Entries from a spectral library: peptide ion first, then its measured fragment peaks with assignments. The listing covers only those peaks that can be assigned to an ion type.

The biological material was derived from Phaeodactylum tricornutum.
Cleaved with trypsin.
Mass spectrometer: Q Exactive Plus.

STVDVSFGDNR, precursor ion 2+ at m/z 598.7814
87.056:7 imm. N
120.081:23 imm. F
158.092:6 y1-NH3
161.092:39 a2
169.096:6 int VS-H2O
171.076:32 b2-H2O
173.128:14 int TV-CO
175.118:25 y1
183.112:5 int TV-H2O
187.107:19 int VS
189.086:63 b2
201.123:9 int TV
215.102:24 int VD
270.144:33 b3-H2O
272.135:13 y2-NH3
284.123:5 int DVS-H2O
289.161:96 y2
302.135:5 int DVS
316.148:9 int TVD
385.170:15 b4-H2O
403.181:25 b4
444.181:5 y4-NH3
461.208:21 y4
608.276:30 y5
678.276:7 y6-NH3
695.307:100 y6
794.375:49 y7
909.402:69 y8
1008.468:23 y9
Conf.: secure, 99%

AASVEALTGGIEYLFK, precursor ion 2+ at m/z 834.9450
115.086:14 a2
120.081:100 imm. F
129.102:27 y1-H2O
130.086:15 y1-NH3
136.075:25 imm. Y
143.081:26 b2
147.112:27 y1
159.112:37 int SV-CO
187.107:28 int SV
201.086:17 int EA
212.102:65 b3-H2O
229.117:18 int VE
230.113:47 b3
294.180:51 y2
298.139:13 int SVE-H2O
300.154:23 int VEA
301.185:20 a4
311.170:41 b4-H2O
316.149:21 int SVE
329.180:17 b4
357.175:11 int GGIE
387.186:24 int ASVE
407.264:29 y3
440.212:44 b5-H2O
458.224:28 b5
511.249:23 b6-H2O
529.260:17 b6
553.297:16 y4-NH3
570.327:47 y4
699.369:27 y5
869.474:23 y7
926.495:71 y8
1027.543:90 y9
1140.626:46 y10
1211.661:46 y11
1340.703:38 y12
Conf.: secure, 99%